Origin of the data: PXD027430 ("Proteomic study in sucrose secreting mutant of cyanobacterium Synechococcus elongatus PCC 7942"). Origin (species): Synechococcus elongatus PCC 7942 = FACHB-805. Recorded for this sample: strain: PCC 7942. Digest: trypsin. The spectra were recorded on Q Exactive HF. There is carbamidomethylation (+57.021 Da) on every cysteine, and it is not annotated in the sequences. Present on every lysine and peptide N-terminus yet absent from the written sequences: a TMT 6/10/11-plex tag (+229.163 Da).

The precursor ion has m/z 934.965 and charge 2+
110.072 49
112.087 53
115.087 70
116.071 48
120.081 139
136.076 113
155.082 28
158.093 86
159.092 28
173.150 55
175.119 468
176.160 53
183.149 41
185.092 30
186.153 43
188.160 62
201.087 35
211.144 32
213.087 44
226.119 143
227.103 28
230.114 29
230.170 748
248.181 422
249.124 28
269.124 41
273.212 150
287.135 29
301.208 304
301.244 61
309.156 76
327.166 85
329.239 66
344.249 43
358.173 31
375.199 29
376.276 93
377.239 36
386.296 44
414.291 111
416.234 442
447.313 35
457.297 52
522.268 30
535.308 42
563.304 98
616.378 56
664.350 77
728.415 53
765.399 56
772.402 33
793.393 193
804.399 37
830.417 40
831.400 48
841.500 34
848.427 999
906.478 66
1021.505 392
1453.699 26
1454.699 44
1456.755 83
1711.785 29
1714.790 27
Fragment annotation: immonium R-17 at 112.087; immonium F at 120.081; y1-17 at 158.093; y1 at 175.119; internal DP-28 at 185.092; internal AE at 201.087; internal DP at 213.087; internal PQ at 226.119; internal QT at 230.114; cleaved tag at 230.170; internal FT at 249.124; a1 at 273.212; y2-17 at 287.135; b1 at 301.208; internal PQT-18 at 309.156; internal PQT at 327.166; y3-17 at 358.173; y3 at 375.199; b2 at 416.234; y4 at 522.268; a3 at 535.308; b3 at 563.304; b4 at 664.350; a5 at 765.399; b5 at 793.393; y7-18 at 830.417; y7-17 at 831.400; y7 at 848.427; b6 at 906.478; b7 at 1021.505; y12 at 1453.699; y12 M+1 at 1454.699
Match: ADFTEIDPQTFAER (prob. 99%)
Mods: only the fixed ones
Formula: C80[13C]4H126N19[15N]O28
Calculated mass: 1867.9155 Da
Matched intensity: 72%
From protein: Rhodanese-like (Synpcc7942_0615, Q31QM2)
Precursor neutral mass: 1867.915 Da
Residues the ladder does not order: P8-T10, A12-E13